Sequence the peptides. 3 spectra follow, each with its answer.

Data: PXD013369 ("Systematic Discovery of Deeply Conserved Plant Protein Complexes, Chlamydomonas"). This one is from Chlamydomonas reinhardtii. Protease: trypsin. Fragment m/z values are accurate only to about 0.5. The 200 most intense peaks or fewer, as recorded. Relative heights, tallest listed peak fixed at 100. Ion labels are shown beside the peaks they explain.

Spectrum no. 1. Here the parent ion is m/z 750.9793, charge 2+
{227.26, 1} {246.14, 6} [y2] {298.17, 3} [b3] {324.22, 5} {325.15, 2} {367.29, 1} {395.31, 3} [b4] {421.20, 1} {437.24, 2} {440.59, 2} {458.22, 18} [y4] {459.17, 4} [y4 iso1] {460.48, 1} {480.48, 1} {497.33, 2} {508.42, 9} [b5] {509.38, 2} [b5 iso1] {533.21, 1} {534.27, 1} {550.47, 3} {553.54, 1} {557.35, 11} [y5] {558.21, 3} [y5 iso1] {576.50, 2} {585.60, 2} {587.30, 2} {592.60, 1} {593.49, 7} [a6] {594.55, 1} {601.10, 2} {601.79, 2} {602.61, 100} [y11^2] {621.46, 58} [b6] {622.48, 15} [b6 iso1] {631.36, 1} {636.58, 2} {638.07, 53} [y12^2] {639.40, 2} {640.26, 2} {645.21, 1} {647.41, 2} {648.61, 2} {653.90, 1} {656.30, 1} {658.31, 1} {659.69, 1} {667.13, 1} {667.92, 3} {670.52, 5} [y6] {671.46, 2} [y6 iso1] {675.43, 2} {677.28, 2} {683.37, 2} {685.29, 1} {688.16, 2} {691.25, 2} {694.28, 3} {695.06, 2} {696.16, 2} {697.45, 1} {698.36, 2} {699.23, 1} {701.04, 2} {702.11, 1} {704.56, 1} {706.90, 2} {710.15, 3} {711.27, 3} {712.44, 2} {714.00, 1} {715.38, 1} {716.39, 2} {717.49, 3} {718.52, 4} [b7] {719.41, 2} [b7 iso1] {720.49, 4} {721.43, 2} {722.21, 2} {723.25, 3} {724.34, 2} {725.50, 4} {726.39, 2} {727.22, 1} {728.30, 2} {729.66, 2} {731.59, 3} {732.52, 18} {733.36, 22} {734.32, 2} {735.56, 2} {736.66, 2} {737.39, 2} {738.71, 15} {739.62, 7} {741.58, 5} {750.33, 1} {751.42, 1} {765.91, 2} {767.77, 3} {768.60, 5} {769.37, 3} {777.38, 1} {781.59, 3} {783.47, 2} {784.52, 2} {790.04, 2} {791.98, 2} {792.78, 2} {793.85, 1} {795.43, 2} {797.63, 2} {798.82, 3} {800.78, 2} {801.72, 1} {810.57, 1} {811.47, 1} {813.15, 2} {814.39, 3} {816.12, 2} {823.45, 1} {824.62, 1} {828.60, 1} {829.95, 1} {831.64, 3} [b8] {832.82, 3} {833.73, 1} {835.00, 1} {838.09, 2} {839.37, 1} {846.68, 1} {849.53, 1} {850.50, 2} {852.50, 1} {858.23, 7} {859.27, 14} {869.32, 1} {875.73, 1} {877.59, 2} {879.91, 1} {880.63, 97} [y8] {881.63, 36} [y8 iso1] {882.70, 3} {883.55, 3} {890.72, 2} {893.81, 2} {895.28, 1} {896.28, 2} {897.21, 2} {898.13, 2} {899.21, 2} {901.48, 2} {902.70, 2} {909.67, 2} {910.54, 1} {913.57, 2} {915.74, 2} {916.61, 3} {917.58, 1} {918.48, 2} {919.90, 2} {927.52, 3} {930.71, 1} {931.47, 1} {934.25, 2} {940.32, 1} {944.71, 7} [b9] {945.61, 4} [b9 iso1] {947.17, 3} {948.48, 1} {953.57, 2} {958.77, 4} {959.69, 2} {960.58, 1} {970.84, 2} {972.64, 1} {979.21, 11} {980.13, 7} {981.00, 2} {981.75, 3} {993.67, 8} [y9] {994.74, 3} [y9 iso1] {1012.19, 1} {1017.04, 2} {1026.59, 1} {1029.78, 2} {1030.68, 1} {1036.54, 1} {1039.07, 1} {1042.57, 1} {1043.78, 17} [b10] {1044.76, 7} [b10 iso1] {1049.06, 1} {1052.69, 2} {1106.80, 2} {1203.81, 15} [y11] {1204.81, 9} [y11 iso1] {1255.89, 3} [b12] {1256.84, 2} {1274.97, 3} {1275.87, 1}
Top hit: LLAPLLPLLVPDAR, confident, 99%
Monoisotopic mass: 1499.9439 Da
Intensity explained: 56%
Bond coverage: 10 of 13
Protein match: Uncharacterized protein (CHLRE_07g356900v5, A0A2K3DLN9)
Precursor neutral mass: 1499.944 Da

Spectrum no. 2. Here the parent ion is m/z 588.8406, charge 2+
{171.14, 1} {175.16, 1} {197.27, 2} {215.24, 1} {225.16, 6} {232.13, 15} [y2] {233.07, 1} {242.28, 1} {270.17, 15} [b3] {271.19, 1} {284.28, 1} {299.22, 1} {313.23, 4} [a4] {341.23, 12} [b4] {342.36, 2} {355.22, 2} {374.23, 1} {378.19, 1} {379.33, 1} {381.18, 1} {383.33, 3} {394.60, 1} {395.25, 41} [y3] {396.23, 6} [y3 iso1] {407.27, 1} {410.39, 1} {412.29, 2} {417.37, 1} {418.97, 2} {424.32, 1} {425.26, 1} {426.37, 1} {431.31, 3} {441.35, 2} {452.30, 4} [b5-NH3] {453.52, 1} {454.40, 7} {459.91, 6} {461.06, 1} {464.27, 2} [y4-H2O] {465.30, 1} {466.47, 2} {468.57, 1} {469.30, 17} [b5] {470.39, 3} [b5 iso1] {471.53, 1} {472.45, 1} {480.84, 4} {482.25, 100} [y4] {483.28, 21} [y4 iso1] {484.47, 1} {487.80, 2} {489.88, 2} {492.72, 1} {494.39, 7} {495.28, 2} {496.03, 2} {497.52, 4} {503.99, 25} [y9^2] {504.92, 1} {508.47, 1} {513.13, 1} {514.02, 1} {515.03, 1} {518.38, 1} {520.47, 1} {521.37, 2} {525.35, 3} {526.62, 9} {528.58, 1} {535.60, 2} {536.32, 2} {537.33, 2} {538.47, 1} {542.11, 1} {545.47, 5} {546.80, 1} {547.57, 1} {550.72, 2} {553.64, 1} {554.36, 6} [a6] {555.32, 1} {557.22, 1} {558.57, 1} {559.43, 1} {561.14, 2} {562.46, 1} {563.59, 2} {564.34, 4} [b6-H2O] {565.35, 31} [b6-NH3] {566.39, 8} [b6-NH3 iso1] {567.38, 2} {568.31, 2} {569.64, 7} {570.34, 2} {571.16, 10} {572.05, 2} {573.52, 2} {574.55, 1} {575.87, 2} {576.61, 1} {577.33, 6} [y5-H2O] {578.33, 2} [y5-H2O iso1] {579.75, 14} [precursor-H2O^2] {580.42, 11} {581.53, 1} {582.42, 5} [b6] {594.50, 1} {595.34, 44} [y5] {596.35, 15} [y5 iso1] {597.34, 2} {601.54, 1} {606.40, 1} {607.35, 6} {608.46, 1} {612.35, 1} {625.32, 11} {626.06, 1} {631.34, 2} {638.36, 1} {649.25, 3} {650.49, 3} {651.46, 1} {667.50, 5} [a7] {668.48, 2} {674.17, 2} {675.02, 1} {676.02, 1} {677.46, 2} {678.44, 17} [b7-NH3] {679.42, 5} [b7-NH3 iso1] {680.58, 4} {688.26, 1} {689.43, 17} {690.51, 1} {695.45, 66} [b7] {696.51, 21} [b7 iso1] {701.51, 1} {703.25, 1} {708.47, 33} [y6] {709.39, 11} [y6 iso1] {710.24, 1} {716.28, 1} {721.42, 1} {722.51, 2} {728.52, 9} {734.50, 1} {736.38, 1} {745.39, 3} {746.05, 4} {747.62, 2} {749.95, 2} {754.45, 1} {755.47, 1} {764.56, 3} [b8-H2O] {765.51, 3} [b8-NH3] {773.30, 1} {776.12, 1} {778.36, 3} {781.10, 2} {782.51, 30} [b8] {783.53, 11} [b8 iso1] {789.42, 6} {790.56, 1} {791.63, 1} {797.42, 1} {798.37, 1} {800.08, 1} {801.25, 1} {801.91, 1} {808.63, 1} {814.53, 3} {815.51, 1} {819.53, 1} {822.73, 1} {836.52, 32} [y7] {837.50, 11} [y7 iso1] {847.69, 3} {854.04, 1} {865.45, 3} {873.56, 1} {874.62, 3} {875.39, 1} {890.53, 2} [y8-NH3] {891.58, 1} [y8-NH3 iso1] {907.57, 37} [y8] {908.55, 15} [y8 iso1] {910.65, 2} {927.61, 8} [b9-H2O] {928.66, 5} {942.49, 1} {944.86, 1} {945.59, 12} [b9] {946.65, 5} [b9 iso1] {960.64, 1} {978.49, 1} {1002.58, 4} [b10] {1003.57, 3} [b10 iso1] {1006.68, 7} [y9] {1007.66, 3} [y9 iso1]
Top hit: GLVAQILSYGR, confident, 99%
Monoisotopic mass: 1175.6663 Da
Intensity explained: 69%
Bond coverage: 9 of 10
Protein match: PDZ domain-containing protein (CHLRE_14g630550v5, A0A2K3CYQ2)
Precursor neutral mass: 1175.667 Da

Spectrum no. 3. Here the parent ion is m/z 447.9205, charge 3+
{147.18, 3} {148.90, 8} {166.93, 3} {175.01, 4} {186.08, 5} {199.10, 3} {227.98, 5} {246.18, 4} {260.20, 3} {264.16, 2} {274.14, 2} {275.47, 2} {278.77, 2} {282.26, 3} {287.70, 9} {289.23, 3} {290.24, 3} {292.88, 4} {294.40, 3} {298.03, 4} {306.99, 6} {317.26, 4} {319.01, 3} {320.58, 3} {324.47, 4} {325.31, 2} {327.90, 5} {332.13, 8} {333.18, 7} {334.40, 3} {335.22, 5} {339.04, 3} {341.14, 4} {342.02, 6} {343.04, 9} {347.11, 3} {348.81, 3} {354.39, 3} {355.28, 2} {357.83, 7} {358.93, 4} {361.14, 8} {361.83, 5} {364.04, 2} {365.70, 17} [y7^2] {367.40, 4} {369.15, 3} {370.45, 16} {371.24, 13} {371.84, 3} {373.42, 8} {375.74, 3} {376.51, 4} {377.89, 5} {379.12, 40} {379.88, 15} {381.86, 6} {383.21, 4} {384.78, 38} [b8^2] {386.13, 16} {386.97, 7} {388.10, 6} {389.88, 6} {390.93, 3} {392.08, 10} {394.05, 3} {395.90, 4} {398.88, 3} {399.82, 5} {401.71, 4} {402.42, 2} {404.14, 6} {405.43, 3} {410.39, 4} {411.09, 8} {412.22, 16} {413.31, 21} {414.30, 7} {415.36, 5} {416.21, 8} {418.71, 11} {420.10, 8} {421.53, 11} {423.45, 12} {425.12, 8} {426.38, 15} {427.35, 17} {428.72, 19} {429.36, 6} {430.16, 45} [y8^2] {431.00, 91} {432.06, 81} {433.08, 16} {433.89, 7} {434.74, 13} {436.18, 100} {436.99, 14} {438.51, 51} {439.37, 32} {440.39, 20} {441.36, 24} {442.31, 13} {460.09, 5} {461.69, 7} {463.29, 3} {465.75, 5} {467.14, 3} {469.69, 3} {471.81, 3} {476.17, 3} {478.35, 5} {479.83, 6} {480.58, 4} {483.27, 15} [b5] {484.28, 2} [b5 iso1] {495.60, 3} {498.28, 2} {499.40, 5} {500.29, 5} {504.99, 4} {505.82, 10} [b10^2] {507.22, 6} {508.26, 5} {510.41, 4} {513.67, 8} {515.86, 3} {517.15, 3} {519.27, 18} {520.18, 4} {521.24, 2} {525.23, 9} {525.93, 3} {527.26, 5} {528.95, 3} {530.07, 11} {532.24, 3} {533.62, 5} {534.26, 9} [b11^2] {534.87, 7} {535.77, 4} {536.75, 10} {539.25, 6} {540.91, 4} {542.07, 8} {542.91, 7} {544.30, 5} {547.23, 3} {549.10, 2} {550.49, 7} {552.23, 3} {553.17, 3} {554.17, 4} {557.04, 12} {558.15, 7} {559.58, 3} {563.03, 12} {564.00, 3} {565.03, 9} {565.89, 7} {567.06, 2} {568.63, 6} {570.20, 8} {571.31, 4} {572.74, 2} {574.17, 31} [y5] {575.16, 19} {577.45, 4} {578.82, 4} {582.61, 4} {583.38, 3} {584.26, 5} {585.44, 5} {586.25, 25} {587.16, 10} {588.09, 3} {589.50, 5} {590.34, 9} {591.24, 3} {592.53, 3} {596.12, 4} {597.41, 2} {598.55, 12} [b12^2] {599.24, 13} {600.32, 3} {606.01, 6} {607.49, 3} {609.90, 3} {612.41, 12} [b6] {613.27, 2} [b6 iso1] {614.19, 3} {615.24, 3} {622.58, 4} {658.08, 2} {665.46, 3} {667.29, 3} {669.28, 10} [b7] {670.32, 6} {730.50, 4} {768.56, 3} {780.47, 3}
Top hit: GKVVVEGVNQGQK, confident, 99%
Monoisotopic mass: 1340.7412 Da
Intensity explained: 12%
Bond coverage: 7 of 12
Protein match: KOW domain-containing protein (CHLRE_16g652550v5, A8J9D9)
Precursor neutral mass: 1340.740 Da